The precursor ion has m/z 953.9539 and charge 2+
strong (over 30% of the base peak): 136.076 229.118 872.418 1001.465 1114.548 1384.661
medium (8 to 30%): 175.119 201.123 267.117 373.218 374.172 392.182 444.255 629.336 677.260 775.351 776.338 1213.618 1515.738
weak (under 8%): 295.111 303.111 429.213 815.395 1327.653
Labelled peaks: {"y1 +R": 175.12, "y3 +PT": 373.22, "y4 +A": 444.26, "y6 +GQ": 629.34, "y8 +GE": 815.40, "y9 +G": 872.42, "y10 +Q[+0.9840]": 1001.47, "y11 +I": 1114.55, "y12 +V": 1213.62, "y13 +N": 1327.65, "b2 +EV": 229.12, "b3 +Y": 392.18, "b3-H2O": 374.17, "b6-NH3": 677.26, "b7-H2O": 775.35, "a2": 201.12, "int YM-CO": 267.12, "int YM": 295.11, "int MGN": 303.11, "Imm-Y": 136.08}
Call: EVYMGNVIQ[+0.9840]GGEGQAPTR
Probability: 99%
Modifications: deamidation on Q9
Precursor error: +2.2 ppm
Share of listed intensity explained: 87%
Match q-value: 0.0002
From protein: Acetyl-CoA acetyltransferase, mitochondrial (Acat1, Q8QZT1)
Observed mass: 1905.893 Da

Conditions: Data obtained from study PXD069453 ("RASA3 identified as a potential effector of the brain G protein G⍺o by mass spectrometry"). Sample origin: Mus musculus. Sample conditions: material: whole brain lysate immunoprecipitate; treatment: control IgG IP; extract: gel plug in-gel tryptic digest. The proteins were cleaved with trypsin. MS instrument: Q Exactive Plus.